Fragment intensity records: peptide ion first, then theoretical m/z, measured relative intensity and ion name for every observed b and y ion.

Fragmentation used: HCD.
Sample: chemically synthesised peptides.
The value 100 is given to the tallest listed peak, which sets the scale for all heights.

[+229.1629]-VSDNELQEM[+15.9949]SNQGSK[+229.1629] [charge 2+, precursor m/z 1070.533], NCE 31
```text
{329.239, 49} b1
{376.276, 32} y1
{416.271, 16} b2
{463.308, 16} y2
{520.329, 43} y3
{531.298, 100} b3
{645.341, 11} b4
{648.388, 18} y4
{762.431, 16} y5
{774.383, 37} b5
{849.463, 21} y6
{887.467, 30} b6
{906.418, 1} y14++
{996.498, 17} y7
{1015.526, 28} b7
{1125.541, 10} y8
{1144.568, 20} b8
{1253.599, 6} y9
{1291.604, 4} b9
{1366.683, 5} y10
{1378.636, 1} b10
{1609.769, 4} y12
```

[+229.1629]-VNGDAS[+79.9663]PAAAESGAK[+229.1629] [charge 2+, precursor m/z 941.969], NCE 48
```text
{329.239, 60} b1
{376.276, 52} y1
{443.282, 31} b2
{447.313, 14} y2
{500.303, 14} b3
{504.334, 23} y3
{591.366, 27} y4
{615.330, 100} b4
{686.367, 13} b5
{720.409, 9} y5
{791.446, 11} y6
{862.483, 6} y7
{933.520, 2} y8
{1030.573, 5} y9
```

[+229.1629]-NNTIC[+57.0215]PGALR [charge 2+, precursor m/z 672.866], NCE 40
```text
{175.119, 100} y1
{257.161, 2} y5++
{288.203, 8} y2
{344.213, 36} b1
{359.240, 4} y3
{416.262, 7} y4
{458.256, 35} b2
{513.314, 41} y5
{559.304, 74} b3
{672.388, 75} b4
{786.429, 15} y7
{832.418, 37} b5
{887.477, 10} y8
{986.493, 10} b7
{1001.520, 13} y9
{1057.530, 7} b8
```

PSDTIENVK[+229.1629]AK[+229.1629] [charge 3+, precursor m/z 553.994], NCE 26
```text
{185.092, 16} b2
{300.119, 17} b3
{376.276, 44} y1
{401.167, 17} b4
{402.789, 37} y3++
{447.313, 16} y2
{452.323, 20} y4++
{509.345, 38} y5++
{514.251, 7} b5
{573.866, 100} y6++
{630.408, 39} y7++
{680.932, 27} y8++
{738.445, 53} y9++
{781.961, 66} y10++
{856.405, 10} b8
```

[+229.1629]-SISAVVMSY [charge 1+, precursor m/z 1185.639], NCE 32
```text
{269.113, 1} y2
{317.202, 13} b1
{430.286, 15} b2
{517.318, 25} b3
{588.355, 71} b4
{687.424, 100} b5
{786.492, 76} b6
{917.533, 30} b7
{1004.565, 20} b8
```